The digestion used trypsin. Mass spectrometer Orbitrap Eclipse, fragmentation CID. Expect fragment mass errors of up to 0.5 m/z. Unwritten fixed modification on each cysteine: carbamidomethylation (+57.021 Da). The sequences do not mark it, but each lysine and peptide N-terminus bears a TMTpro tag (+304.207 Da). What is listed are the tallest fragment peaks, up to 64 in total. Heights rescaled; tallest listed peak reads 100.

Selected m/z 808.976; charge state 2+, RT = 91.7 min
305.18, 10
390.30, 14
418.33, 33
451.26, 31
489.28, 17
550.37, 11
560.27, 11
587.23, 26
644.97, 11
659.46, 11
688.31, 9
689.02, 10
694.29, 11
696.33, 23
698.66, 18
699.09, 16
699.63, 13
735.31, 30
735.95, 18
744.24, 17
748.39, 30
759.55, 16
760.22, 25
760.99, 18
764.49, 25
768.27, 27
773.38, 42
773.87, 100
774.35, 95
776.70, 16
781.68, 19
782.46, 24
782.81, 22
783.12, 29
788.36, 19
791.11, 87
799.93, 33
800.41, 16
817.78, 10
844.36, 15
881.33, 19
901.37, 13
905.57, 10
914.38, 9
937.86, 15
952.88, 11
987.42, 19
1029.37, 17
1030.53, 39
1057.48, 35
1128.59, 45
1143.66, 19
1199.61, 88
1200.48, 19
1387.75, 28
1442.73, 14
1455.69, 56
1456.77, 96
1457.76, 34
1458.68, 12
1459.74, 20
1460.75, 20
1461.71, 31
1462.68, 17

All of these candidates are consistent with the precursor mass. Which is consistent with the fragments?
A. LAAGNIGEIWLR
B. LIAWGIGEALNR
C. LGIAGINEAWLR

Selected: A, LAAGNIGEIWLR. Series b and y, matched ions: 13 for A, 5 for B and 9 for C.

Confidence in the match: very high
Assignments: y11 1199.61; y10 1128.59; y6 773.38; b8 1030.53; y9 1057.48; precursor-H2O++ 799.93; b1 418.33; y4 587.23; b9 1143.66; y11 M+1 1200.48; b2 489.28; b6 844.36; b11 1442.73; a1 390.30; b7 901.37; b3 560.27